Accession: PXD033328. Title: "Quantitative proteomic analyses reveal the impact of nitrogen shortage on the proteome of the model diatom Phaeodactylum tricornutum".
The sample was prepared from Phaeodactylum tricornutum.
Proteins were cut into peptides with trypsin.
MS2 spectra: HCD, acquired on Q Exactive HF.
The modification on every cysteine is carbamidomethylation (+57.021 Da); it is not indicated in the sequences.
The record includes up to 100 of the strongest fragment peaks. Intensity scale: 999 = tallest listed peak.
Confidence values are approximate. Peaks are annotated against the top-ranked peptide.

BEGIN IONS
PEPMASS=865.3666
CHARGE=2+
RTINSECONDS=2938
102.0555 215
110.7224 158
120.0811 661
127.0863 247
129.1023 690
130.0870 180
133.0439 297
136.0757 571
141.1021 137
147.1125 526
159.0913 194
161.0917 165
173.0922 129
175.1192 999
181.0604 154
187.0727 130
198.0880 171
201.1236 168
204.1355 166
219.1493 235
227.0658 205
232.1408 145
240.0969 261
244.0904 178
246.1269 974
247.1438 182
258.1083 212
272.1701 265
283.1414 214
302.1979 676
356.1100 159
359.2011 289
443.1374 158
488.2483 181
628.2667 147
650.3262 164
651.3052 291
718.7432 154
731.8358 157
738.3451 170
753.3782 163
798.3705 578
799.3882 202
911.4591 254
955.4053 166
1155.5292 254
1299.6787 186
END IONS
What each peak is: 175.1192: y1, 272.1701: y2, 359.2011: y3, 488.2483: y4, 651.3052: y5, 798.3705: y6, 911.4591: y7, 1155.5292: y9, 244.0904: b2, 227.0658: b2-NH3, 356.1100: b3-NH3, 443.1374: b4-NH3, 102.0555: imm. E, 120.0811: imm. F, 136.0757: imm. Y
Candidate: QDESDDELFYESPR
ID confidence: secure, 99%
Lower-ranked matches: n/a
Mods: none
Backbone bonds with an ion: 9 of 13
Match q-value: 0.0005
Residues the ladder does not order: Q1-D2, E3-D5, D6-E7